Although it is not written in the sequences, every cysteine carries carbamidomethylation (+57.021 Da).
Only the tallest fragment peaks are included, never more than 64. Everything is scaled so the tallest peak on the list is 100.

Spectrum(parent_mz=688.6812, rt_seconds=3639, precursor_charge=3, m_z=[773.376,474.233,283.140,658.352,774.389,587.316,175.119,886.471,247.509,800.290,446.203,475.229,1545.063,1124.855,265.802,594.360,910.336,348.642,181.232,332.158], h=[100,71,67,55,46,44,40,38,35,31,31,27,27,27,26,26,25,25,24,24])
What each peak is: {"y_1 +R": 175.119, "y_4 +SPD": 474.233, "y_5 +L": 587.316, "y_6 +A": 658.352, "y_7 +D": 773.376, "y_8 +I": 886.471}
Proposed sequence: SAAPSIIFFDEIDALSPDR
Chance of being right: 90%
Calculated mass: 2063.0211 Da
Precursor error: +0.3 ppm
Cleavages seen: 6 of 18
Protein: ATPase family gene 2 protein (AFG2, P32794)
Precursor neutral mass: 2063.022 Da
Order taken from the database: S1-E11, S16-D18

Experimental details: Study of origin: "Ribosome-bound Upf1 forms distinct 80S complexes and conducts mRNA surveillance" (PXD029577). The sample analysed here came from Saccharomyces cerevisiae. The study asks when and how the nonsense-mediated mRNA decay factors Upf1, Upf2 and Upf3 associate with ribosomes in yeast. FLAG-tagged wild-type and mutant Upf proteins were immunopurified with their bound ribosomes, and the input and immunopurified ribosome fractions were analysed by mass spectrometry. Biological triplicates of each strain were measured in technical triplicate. Sample conditions: method: Orbitrap Fusion Lumos, C-terminal FLAG tag dataset. Cleaved with trypsin.